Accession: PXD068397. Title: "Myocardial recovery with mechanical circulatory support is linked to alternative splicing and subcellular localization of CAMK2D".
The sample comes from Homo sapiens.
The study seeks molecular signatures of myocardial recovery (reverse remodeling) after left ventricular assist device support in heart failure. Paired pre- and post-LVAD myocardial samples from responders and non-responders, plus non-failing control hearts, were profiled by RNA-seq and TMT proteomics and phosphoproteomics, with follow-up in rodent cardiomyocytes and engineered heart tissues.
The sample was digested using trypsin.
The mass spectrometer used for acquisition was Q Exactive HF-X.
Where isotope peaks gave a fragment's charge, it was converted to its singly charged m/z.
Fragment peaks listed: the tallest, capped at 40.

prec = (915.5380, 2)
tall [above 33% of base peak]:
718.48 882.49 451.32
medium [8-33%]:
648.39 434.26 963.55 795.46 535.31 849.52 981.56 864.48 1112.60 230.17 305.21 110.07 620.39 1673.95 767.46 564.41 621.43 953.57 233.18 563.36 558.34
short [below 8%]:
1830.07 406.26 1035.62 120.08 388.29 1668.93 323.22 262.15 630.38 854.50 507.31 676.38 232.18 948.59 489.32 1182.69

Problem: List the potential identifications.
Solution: [+304.2071]-ETLFSVMPGLK[+304.2071]
Match confidence: 0.99

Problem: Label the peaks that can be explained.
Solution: y1 (451.32), y2 (564.41), y3 (621.43), y4 (718.48), y5 (849.52), y6 (948.59), y7 (1035.62), y8 (1182.69), b1 (434.26), b2 (535.31), b3 (648.39), b4 (795.46), b5 (882.49), b6 (981.56), b7 (1112.60), b3-H2O (630.38), b5-H2O (864.48), b6-H2O (963.55), a1 (406.26), a2 (507.31), a3 (620.39), a4 (767.46), a5 (854.50), a6 (953.57), prec (1830.07), imm F (120.08), whole tag (305.21)